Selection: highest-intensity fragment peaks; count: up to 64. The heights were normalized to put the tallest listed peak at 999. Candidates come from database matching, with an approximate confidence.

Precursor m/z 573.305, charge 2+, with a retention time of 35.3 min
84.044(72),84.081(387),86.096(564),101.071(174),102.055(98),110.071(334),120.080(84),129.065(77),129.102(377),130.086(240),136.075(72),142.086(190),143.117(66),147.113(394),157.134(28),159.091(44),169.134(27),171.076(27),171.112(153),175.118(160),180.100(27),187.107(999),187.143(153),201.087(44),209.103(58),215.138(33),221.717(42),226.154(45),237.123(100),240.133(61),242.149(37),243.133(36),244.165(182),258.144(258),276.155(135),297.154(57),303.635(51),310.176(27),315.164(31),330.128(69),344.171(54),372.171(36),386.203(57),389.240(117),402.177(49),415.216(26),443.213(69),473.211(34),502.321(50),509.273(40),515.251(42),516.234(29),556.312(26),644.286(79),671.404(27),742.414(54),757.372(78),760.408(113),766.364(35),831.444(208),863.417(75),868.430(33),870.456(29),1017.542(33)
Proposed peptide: GAK[Carboxymethyl]AEEILEK (likely, 75%)
Annotated peaks:
mz,ion
147.11,y1
276.16,y2
389.24,y3
502.32,y4
760.41,y6
831.44,y7
1017.54,y8
509.27,y8++
129.07,b2
315.16,b3
386.20,b4
515.25,b5
644.29,b6
757.37,b7
870.46,b8
129.10,y1-H2O
130.09,y1-NH3
258.14,y2-H2O
297.15,b3-H2O
101.07,a2
330.13,internal AEE
443.21,internal AEEI
84.04,immonium E-H2O
84.08,immonium K-NH3
86.10,immonium L/I
102.06,immonium E

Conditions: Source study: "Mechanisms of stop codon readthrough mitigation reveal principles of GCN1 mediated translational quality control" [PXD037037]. Species listed for the study: Caenorhabditis elegans and Homo sapiens. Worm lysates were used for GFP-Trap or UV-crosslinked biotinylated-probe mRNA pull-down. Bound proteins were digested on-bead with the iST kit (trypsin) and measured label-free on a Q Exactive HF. The digestion used trypsin. The fragmentation method was HCD, and the measurements were made on Q Exactive HF.